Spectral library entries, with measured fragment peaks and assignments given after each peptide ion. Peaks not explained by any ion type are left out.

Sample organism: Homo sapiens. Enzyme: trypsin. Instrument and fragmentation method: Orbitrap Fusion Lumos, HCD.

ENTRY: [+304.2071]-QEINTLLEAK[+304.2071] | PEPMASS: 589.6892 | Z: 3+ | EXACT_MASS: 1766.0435
# 质荷比	相对强度 (%)	归属
187.144	5	TL-CO internal
197.128	4	TL-H2O internal
198.087	23	NT-H2O internal
199.180	5	LL-CO internal
215.139	13	TL internal
216.098	12	NT internal
226.164	5	y(1)^2
227.175	4	LL internal
228.134	5	IN internal
243.134	15	EI internal
305.215	11	cleaved tag
311.171	4	INT-H2O internal
329.182	4	INT internal
433.273	20	b(1)
451.321	84	y(1)
522.358	100	y(2)
534.321	5	a(2)
562.316	81	b(2)
633.390	18	y(3)-H2O
647.405	7	a(3)
651.400	92	y(3)
657.389	4	b(3)-H2O
675.400	77	b(3)
764.484	61	y(4)
789.443	50	b(4)
862.495	7	a(5)
872.480	63	b(5)-H2O
877.568	6	y(5)
890.490	74	b(5)
975.578	6	a(6)
985.563	10	b(6)-H2O
986.553	4	b(6)-NH3
1003.574	28	b(6)
Reliability: 0.99

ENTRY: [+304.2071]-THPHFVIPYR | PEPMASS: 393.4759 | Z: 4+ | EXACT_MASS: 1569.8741
# 质荷比	相对强度 (%)	归属
110.071	21	Imm-H
120.081	30	Imm-F
136.076	8	Imm-Y
158.092	6	y(1)-NH3
175.119	46	y(1)
207.124	43	HP-CO internal
218.121	11	y(3)^2
233.128	17	PY-CO internal
235.119	30	HP internal
257.140	3	HF-CO internal
261.123	7	PY internal
272.164	6	b(2)^2
285.135	4	HF internal
305.214	5	cleaved tag
320.690	4	b(3)^2
321.156	15	y(2)-NH3
338.182	23	y(2)
382.187	8	PHF internal
389.220	82	b(4)^2
406.262	17	b(1)
417.225	5	y(3)-H2O
418.208	13	y(3)-NH3
435.235	100	y(3)
462.754	20	b(5)^2
512.289	3	b(6)^2
515.327	14	a(2)
525.311	10	b(2)-H2O
543.321	84	b(2)
548.319	9	y(4)
640.375	2	b(3)
777.432	2	b(4)
794.455	3	y(6)
Reliability: 0.99

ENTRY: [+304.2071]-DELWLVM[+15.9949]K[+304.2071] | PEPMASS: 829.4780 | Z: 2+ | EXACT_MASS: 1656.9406
# 质荷比	相对强度 (%)	归属
305.214	8	cleaved tag
420.241	15	b(1)
451.320	17	y(1)
521.289	4	a(2)
534.357	25	y(2)-CH4SO
549.284	20	b(2)
598.356	10	y(2)
633.426	16	y(3)-CH4SO
634.373	5	a(3)
662.368	30	b(3)
697.424	8	y(3)
746.510	13	y(4)-CH4SO
797.479	100	p-CH4SO^2
810.508	7	y(4)
820.454	11	a(4)
848.448	34	b(4)
932.589	13	y(5)-CH4SO
933.536	4	a(5)
961.532	38	b(5)
996.587	5	y(5)
1032.605	10	a(6)
1045.674	4	y(6)-CH4SO
1060.600	30	b(6)
1143.637	6	b(7)-CH4SO
1174.715	5	y(7)-CH4SO
1207.634	2	b(7)
1238.712	2	y(7)
Reliability: 0.99

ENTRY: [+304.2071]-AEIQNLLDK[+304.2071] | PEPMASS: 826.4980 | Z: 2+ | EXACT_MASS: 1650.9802
# 质荷比	相对强度 (%)	归属
305.214	25	cleaved tag
348.257	12	a(1)
356.193	3	IQN internal
376.252	41	b(1)
451.320	100	y(1)
477.299	10	a(2)
505.294	80	b(2)
566.347	55	y(2)
590.383	12	a(3)
618.378	55	b(3)
679.431	48	y(3)
718.441	5	a(4)
746.437	45	b(4)
792.515	27	y(4)
817.492	14	p-H2O^2
817.985	35	p-NH3^2
832.485	7	a(5)
860.479	57	b(5)
888.539	4	y(5)-H2O
889.532	5	y(5)-NH3
906.557	42	y(5)
945.568	13	a(6)
973.563	68	b(6)
1016.606	5	y(6)-H2O
1017.590	17	y(6)-NH3
1034.616	29	y(6)
1058.655	4	a(7)
1086.647	39	b(7)
1147.700	20	y(7)
1184.648	7	b(8)-NH3
1201.673	79	b(8)
1258.726	4	y(8)-H2O
1276.742	20	y(8)
Reliability: 0.99